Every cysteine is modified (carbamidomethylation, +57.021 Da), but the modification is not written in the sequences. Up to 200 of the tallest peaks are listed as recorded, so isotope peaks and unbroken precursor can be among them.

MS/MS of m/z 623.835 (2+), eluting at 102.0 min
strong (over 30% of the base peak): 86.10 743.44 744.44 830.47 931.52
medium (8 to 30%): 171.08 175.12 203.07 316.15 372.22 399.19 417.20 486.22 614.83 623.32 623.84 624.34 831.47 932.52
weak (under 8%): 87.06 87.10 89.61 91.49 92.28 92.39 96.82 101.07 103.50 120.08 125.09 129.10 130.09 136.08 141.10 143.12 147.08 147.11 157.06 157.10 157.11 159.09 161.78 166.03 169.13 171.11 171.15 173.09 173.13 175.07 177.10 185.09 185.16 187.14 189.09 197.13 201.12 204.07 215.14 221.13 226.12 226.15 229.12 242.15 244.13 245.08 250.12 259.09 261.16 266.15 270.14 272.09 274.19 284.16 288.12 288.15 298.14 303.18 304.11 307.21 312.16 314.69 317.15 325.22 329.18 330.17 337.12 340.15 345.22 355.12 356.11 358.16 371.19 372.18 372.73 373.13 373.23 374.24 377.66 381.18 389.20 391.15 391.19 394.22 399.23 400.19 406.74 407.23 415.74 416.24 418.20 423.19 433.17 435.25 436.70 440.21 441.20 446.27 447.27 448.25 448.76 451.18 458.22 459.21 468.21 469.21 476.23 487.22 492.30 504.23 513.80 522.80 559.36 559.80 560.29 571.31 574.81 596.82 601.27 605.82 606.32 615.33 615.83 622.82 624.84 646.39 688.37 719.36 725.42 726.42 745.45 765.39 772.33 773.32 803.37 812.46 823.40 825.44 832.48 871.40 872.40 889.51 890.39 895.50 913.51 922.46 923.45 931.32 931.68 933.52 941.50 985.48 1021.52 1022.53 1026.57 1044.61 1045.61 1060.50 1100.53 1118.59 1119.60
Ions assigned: 86.10 imm L/I, 87.10 imm L/I isotope, 143.12 internal AV-CO, 157.10 internal SP-CO, 157.11 y1-H2O, 171.08 internal TS-H2O, 171.11 internal AV, 173.09 internal TA, 173.13 internal SI-CO, 175.07 a2, 175.12 y1, 185.09 internal SP, 187.14 internal LT-CO, 189.09 internal TS, 197.13 internal LT-H2O, 201.12 internal SI, 203.07 b2, 204.07 b2 isotope, 215.14 internal LT, 229.12 internal DL, 274.19 y2, 288.15 a3, 298.14 b3-H2O, 312.16 internal DLT-H2O, 314.69 y6-H2O++, 316.15 b3, 317.15 b3 isotope, 330.17 internal DLT, 345.22 y3, 372.22 y7++, 372.73 y7++ isotope, 373.23 y7++ 2nd isotope, 389.20 a4, 399.19 b4-H2O, 400.19 b4-H2O isotope, 406.74 y8-H2O++, 407.23 y8-H2O++ isotope, 415.74 y8++, 416.24 y8++ isotope, 417.20 b4, 418.20 b4 isotope, 446.27 y4, 447.27 y4 isotope, 476.23 a5, 486.22 b5-H2O, 487.22 b5-H2O isotope, 504.23 b5, 513.80 y10-H2O++, 522.80 y10++, 559.36 y5, 571.31 y11-H2O++, 614.83 precursor-H2O++, 615.33 precursor-H2O++ isotope, 615.83 precursor-H2O++ 2nd isotope, 623.84 precursor++, 646.39 y6, 725.42 y7-H2O, 743.44 y7, 744.44 y7 isotope, 745.45 y7 2nd isotope, 812.46 y8-H2O, 830.47 y8, 831.47 y8 isotope, 832.48 y8 2nd isotope, 913.51 y9-H2O, 931.52 y9, 932.52 y9 isotope, 933.52 y9 2nd isotope, 1044.61 y10, 1045.61 y10 isotope
First choice: SDLTSPSITAVR (0.99)
Modified residues: none; Formula: C52H91N15O20; Calculated mass: 1245.6565 Da; Intensity explained: 75%; Cleavages seen: 10 of 11; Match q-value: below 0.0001; Observed mass: 1245.655 Da

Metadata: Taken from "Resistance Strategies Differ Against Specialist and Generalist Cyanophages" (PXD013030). Recorded for this sample: organism: Synechococcus; treatment: cyanophage infection. The sample was digested using trypsin. Instrument used: Q Exactive. Fragmentation used: HCD.